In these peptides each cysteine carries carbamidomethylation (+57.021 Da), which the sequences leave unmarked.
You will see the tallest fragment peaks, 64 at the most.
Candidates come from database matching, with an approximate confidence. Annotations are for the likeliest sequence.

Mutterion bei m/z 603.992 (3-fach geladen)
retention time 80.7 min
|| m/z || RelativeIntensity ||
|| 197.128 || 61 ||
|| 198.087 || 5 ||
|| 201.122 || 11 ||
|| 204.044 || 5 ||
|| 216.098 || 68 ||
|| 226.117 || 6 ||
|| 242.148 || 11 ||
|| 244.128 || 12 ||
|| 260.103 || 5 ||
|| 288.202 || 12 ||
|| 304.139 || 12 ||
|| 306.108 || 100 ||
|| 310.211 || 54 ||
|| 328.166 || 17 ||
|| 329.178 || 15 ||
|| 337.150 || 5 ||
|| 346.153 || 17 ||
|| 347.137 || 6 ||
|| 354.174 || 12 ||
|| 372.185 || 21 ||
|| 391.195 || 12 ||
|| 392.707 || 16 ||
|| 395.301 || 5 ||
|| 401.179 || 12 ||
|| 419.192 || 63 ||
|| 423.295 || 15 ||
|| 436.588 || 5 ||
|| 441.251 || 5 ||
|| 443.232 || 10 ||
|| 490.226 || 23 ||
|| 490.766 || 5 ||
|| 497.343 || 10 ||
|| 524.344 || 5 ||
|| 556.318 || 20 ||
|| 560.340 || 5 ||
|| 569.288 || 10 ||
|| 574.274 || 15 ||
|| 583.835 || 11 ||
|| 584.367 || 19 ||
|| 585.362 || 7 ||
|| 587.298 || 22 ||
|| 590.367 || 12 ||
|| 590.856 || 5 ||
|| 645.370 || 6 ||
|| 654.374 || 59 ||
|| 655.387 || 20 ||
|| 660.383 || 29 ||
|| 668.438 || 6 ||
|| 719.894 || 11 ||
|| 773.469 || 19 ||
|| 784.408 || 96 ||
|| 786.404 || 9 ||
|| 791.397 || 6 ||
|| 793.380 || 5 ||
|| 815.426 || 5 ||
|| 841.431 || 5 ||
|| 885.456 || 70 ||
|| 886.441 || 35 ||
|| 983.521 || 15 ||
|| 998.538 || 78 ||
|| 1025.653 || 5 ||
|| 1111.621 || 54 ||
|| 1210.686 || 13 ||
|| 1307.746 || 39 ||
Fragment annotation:
ion	m/z
int(PV)	197.128
int(SQ-H2O)	198.087
int(SQ)	216.098
b(2)-H2O	226.117
b(2)	244.128
int(PVI)	310.211
int(MPV)	328.166
int(SQM)	347.137
b(3)-H2O	354.174
b(3)	372.185
y(6)++	392.707
int(PVIL)	423.295
int(MPVI)	441.251
y(7)++	443.232
y(8)-H2O++	490.766
int(PVILT)	524.344
y(9)++	556.318
y(4)	574.274
y(11)-H2O++	645.370
y(11)++	654.374
y(12)++	719.894
y(6)	784.408
y(7)	885.456
y(8)	998.538
y(9)	1111.621
y(10)	1210.686
y(11)	1307.746
Best hit: [Carbamyl]-ISQMPVILTPLHFDR
Certainty: high
Close rivals: none
Mods: carbamylation on the N-terminus; Formula: C82H132N22O22S; Calculated monoisotopic mass: 1808.9607 Da; Intensity explained: 58%; Source protein: GMP synthase [glutamine-hydrolyzing] (GMPS, P49915); Organism: Homo sapiens; Neutral mass: 1808.954 Da; Order not fixed by the main ion series: I1-S2, P10-L11, H12-R15

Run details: This one is from Homo sapiens. Experimental condition: strain: BT-474; material: cultured breast cancer cells; extract: full proteome, hydrophilic strong anion exchange fractionation; fraction: 6. The proteins had been digested by trypsin. Note that fragmentation was by HCD.